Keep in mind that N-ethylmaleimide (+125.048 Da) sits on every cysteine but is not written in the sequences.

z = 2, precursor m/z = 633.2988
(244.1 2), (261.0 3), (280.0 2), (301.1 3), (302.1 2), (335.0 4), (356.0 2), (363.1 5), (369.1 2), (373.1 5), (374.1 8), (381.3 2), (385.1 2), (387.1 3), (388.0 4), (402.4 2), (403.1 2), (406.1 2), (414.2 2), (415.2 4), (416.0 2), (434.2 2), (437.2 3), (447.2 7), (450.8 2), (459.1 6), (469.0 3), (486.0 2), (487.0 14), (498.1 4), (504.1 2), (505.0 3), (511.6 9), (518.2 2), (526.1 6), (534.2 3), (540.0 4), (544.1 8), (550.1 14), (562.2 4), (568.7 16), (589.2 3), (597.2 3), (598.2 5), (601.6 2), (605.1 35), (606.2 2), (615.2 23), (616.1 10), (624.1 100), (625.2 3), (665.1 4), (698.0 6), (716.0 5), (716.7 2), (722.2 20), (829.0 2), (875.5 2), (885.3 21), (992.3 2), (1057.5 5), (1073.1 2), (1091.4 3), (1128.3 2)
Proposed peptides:
1. EGGHYGDLYVR, probability 99%
Modified residues: none
Precursor error: -0.5 ppm
Backbone bonds with an ion: 9 of 10
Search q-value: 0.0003
Precursor neutral mass: 1264.583 Da
Order not shown by the fragments: none
Peak annotations:
- b4-H2O, 363.1
- y3, 437.2
- y8 2+, 511.6
- b5-H2O, 526.1
- b5, 544.1
- y4, 550.1
- y10 2+, 568.7
- prec-H2O 2+, 624.1
- y5, 665.1
- b7-H2O, 698.0
- b7, 716.0
- y6, 722.2
- y7, 885.3
- b9, 992.3
- b10, 1091.4

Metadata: Proteolytic enzyme: trypsin. Spectra were recorded on Orbitrap Fusion Lumos using CID fragmentation. Low-resolution MS/MS; allow 0.5 m/z on fragment masses.